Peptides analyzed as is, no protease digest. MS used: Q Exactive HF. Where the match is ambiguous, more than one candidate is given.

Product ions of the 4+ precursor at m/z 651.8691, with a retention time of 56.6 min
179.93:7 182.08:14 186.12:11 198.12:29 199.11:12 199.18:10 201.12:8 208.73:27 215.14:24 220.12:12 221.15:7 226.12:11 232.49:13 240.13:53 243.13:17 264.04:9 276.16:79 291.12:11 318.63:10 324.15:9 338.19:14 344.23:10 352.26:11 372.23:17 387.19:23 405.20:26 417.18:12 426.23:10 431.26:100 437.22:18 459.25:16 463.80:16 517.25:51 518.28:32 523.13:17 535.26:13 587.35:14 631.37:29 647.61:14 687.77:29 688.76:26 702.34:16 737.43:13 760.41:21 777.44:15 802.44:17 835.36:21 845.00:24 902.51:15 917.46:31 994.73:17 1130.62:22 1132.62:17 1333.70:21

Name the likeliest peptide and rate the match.
- SKKDKNTDTLSKKELKELLEKE	99%

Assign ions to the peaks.
198.12 -> b2-H2O | 199.11 -> b2-NH3 | 276.16 -> y2 | 344.23 -> b3 | 372.23 -> int. KKD | 387.19 -> y3-H2O | 405.20 -> y3 | 518.28 -> y4 | 587.35 -> b5 | 631.37 -> y5 | 647.61 -> precursor-NH3^4 | 737.43 -> y12^2 | 760.41 -> y6 | 802.44 -> b7 | 917.46 -> b8 | 1130.62 -> y9

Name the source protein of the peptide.
Filaggrin (FLG, P20930), residues 19 to 40.

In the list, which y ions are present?
y2, y3, y4, y5, y6, y9 and y12.